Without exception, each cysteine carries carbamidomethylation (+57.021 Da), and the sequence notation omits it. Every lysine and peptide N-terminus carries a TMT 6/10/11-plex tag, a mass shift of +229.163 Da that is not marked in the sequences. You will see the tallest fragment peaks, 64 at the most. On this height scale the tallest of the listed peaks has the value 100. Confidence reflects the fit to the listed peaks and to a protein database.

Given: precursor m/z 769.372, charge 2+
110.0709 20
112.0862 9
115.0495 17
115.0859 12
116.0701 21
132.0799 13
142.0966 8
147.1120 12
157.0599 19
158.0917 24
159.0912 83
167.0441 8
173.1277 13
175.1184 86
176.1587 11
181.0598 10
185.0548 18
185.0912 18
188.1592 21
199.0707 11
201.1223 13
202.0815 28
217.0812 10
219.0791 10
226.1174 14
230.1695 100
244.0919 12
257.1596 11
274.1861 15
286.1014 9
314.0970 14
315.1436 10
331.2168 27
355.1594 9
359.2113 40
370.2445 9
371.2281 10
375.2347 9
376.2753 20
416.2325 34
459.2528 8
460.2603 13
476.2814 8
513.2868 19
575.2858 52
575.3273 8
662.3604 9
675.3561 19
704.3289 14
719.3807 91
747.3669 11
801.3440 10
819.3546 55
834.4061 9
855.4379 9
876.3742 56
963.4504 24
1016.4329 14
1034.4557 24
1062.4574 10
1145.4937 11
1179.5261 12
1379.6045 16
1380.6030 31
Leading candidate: ETDEDGWTTVR
Match confidence: almost certain, 99%
Close rivals: none close
Modified residues: only the fixed ones
Theoretical neutral mass: 1536.7259 Da
Intensity explained: 63%
Bonds covered: 10 of 10
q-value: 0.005
Organism: Homo sapiens
Peptide ends: one end was not made by the enzyme
Ion assignments:
110.0709 20 ?
112.0862 9 immonium R-NH3
115.0495 17 ?
115.0859 12 ?
116.0701 21 ?
132.0799 13 ?
142.0966 8 ?
147.1120 12 ?
157.0599 19 ?
158.0917 24 y1-NH3
159.0912 83 immonium W
167.0441 8 ?
173.1277 13 internal TV-CO
175.1184 86 y1
176.1587 11 ?
181.0598 10 ?
185.0548 18 ?
185.0912 18 ?
188.1592 21 ?
199.0707 11 internal TD-H2O
201.1223 13 internal TV
202.0815 28 ?
217.0812 10 internal TD
219.0791 10 ?
226.1174 14 ?
230.1695 100 intact tag
244.0919 12 ?
257.1596 11 y2-NH3
274.1861 15 y2
286.1014 9 ?
314.0970 14 ?
315.1436 10 ?
331.2168 27 a1
355.1594 9 ?
359.2113 40 b1
370.2445 9 ?
371.2281 10 ?
375.2347 9 y3
376.2753 20 ?
416.2325 34 ?
459.2528 8 y4-NH3
460.2603 13 b2
476.2814 8 y4
513.2868 19 ?
575.2858 52 b3
575.3273 8 ?
662.3604 9 y5
675.3561 19 ?
704.3289 14 b4
719.3807 91 y6
747.3669 11 ?
801.3440 10 b5-H2O
819.3546 55 b5
834.4061 9 y7
855.4379 9 ?
876.3742 56 b6
963.4504 24 y8
1016.4329 14 ?
1034.4557 24 a7
1062.4574 10 b7
1145.4937 11 b8-H2O
1179.5261 12 y10
1379.6045 16 ?
1380.6030 31 ?

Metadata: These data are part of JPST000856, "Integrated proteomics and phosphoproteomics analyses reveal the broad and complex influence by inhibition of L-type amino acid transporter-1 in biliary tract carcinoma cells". The sample analysed here came from Homo sapiens. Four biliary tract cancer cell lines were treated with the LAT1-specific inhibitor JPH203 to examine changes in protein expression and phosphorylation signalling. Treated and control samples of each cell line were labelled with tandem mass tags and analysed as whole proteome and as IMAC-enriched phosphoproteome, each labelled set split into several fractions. Sample conditions: strain: KKU-100; material: biliary tract cancer cells; extract: whole proteome. Proteins were subjected to digestion with trypsin. For these measurements the instrument was Q Exactive.